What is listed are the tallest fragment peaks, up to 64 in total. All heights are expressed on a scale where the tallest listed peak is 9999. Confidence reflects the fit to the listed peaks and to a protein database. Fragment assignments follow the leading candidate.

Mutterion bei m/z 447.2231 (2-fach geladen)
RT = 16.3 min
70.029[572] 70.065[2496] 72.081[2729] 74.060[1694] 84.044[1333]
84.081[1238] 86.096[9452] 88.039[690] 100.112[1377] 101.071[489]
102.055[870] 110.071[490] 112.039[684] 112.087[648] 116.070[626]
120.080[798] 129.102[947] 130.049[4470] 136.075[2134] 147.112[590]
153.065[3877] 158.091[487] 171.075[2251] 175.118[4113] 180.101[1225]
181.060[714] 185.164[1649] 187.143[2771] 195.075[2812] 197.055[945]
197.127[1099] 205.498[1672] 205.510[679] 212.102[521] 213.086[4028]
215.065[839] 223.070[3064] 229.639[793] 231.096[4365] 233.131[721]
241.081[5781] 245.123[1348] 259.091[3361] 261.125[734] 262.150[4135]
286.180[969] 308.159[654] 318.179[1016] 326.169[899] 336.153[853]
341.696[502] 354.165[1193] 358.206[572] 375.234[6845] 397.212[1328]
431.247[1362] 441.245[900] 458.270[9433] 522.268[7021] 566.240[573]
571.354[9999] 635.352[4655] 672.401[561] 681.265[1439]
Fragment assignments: {"y1": 175.118, "y2": 262.150, "y3": 375.234, "y4": 522.268, "y5": 635.352, "y5++": 318.179, "b2": 259.091, "y1-NH3": 158.091, "y2-NH3": 245.123, "y3-NH3": 358.206, "y4-CH4SO": 458.270, "y5-CH4SO": 571.354, "y5-CH4SO++": 286.180, "y6-CH4SO": 672.401, "b2-H2O": 241.081, "b3-H2O": 354.165, "a1": 130.049, "a2": 231.096, "int(LM(+15.99)-CO)": 233.131, "int(LM(+15.99))": 261.125, "imm T": 74.060, "imm L/I": 86.096, "imm D": 88.039, "imm R-NH3": 112.087}
Call: (+42.01)-DTLM(+15.99)ISR
Posterior probability: 0.85
PTMs: acetylation on the N-terminus and oxidation on M4 | Elemental formula: C36H64N10O14S | Monoisotopic mass: 892.4324 Da | Intensity explained: 61% | Cleavages seen: 5 of 6 | Residues whose order the peaks leave open: D1-T2

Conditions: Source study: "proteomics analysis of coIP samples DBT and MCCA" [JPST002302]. Sampled organism(s): Mus musculus. The sample: genotype: wild type; treatment: anti-DBT antibody pull-down. The digest was prepared with trypsin. Data were collected with HCD fragmentation on Q Exactive.